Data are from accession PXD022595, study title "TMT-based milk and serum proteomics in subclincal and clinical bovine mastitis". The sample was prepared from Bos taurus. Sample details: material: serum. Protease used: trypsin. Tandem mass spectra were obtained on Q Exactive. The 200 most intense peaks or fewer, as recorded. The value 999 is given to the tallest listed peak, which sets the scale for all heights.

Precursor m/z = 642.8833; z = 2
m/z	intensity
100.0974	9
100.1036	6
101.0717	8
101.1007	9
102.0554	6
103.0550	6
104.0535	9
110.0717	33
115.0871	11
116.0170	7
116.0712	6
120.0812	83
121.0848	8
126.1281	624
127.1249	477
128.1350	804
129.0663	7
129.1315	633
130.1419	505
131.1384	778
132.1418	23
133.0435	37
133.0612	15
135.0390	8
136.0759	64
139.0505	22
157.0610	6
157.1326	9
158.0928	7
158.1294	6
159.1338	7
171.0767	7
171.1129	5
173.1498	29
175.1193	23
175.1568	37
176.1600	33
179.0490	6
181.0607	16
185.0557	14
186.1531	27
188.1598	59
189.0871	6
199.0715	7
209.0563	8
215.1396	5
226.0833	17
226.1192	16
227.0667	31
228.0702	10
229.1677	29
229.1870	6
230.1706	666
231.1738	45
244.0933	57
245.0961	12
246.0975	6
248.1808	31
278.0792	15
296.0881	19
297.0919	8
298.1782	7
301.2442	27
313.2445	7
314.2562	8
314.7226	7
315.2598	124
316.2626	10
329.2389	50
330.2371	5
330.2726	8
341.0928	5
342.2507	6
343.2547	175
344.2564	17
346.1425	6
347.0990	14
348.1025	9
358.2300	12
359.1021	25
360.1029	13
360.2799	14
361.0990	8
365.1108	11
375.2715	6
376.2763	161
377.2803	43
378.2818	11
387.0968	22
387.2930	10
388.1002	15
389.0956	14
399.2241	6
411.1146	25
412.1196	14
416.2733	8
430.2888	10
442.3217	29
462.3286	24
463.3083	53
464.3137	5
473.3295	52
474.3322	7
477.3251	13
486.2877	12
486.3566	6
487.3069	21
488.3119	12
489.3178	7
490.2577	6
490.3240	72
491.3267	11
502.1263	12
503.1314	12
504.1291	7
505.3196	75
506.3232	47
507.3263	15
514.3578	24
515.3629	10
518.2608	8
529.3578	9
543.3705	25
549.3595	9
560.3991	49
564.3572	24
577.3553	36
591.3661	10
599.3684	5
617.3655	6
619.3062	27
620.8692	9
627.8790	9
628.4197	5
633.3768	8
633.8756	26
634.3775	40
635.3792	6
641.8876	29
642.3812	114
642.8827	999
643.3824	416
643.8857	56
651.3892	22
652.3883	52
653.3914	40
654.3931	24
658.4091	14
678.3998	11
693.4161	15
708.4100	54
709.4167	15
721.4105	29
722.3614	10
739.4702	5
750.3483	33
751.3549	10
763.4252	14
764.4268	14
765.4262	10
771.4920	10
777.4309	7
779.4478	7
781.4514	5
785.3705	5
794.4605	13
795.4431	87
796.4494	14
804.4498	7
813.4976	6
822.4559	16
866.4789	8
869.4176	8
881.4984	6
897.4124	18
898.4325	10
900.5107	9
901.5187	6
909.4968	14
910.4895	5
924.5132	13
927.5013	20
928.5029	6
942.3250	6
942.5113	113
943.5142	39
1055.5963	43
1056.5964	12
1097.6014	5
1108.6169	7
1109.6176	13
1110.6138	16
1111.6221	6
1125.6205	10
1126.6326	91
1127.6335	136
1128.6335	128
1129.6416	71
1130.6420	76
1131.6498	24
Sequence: [+229.1629]-LFSGSTSK[+229.1629] 0.99
Elemental formula: C52[13C]8H99N11[15N]2O17
Theoretical neutral mass: 1283.7491 Da
Share of listed intensity explained: 72%
Precursor neutral mass: 1283.752 Da
Assignments:
120.0812	imm. F
121.0848	imm. F 13C
126.1281	reporter
127.1249	reporter
128.1350	reporter
129.1315	reporter
130.1419	reporter
131.1384	reporter
132.1418	reporter 13C
230.1706	intact tag
231.1738	intact tag 13C
315.2598	a1
316.2626	a1 13C
343.2547	b1
344.2564	b1 13C
376.2763	y1
377.2803	y1 13C
378.2818	y1 13C2
462.3286	a2
463.3083	y2
464.3137	y2 13C
490.3240	b2
491.3267	b2 13C
549.3595	a3
564.3572	y3
577.3553	b3
633.3768	y4-H2O
633.8756	parent-H2O^2+
634.3775	b4
635.3792	b4 13C
642.8827	parent^2+
643.3824	parent^2+ 13C
643.8857	parent^2+ 13C2
651.3892	y4
693.4161	a5
708.4100	y5
709.4167	y5 13C
721.4105	b5
777.4309	y6-H2O
794.4605	a6
795.4431	y6
796.4494	y6 13C
804.4498	b6-H2O
822.4559	b6
881.4984	a7
909.4968	b7
942.5113	y7
943.5142	y7 13C